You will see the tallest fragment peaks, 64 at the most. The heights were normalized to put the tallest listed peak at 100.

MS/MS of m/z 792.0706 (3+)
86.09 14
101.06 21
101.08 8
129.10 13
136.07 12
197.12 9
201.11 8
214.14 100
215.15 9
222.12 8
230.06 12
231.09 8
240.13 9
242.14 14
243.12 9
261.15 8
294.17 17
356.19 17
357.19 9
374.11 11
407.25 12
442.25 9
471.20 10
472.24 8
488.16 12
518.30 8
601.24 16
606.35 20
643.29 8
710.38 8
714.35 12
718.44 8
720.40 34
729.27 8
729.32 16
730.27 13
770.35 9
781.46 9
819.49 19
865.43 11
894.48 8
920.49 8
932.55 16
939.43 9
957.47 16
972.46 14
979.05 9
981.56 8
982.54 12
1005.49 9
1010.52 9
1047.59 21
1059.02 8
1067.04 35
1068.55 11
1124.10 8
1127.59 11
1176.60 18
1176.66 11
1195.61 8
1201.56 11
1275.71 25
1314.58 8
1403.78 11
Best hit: [Carbamidomethyl]-ALNDEELEKVEDLVNAQIFK
Posterior probability: 0.35
Explained peaks:
- 356.19: b3+
- 472.24: KVED internal
- 488.16: NDEE internal
- 518.30: y4-NH3+
- 606.35: y5+
- 720.40: y6+
- 729.32: b6+
- 932.55: y8+
- 1047.59: y9+
- 1067.04: y18++
- 1275.71: y11+
- 1403.78: y12+

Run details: The sample: organism: Helicobacter pylori. Protease used: trypsin.